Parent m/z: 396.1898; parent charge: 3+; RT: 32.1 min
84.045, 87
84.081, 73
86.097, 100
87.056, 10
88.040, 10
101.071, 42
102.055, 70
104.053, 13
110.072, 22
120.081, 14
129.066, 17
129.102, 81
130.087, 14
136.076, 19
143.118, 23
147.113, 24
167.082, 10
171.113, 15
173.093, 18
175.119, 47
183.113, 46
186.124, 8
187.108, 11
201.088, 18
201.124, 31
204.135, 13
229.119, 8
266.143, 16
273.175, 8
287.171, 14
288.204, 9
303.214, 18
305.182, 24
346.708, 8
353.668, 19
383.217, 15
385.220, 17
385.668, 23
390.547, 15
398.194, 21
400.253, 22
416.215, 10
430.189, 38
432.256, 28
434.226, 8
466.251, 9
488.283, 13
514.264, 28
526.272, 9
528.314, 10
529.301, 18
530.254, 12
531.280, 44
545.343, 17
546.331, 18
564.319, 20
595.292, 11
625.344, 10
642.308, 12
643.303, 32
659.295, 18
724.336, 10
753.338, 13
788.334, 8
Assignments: 175.119 (y1 +R), 383.217 (y3 +AH), 530.254 (y4 +M[Oxidation]), 659.295 (y5 +E), 788.334 (y6 +E), 430.189 (y7^2 +A), 229.119 (b2 +EV), 466.251 (y4-CH4SO), 595.292 (y5-CH4SO), 724.336 (y6-CH4SO), 385.668 (y6-H2O^2), 398.194 (y7-CH4SO^2), 102.055 (a1), 201.124 (a2), 84.045 (immonium E-H2O), 104.053 (immonium M), 110.072 (immonium H)
Shortlist:
- EVVAEEM[Oxidation]AHR (99%)
PTMs: oxidation on M7
Elemental formula: C48H79N15O18S
Error: +2.3 ppm
Species: Homo sapiens
Measured neutral mass: 1185.548 Da

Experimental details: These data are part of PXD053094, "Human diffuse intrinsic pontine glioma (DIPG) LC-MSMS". The sample is from Homo sapiens. The sample: material: anti-Flag immunoprecipitate from whole-cell lysate; extract: Flag affinity pull-down, SDS-PAGE gel bands. The protease used was trypsin. The instrument in this experiment was Q Exactive HF; ions were fragmented by HCD.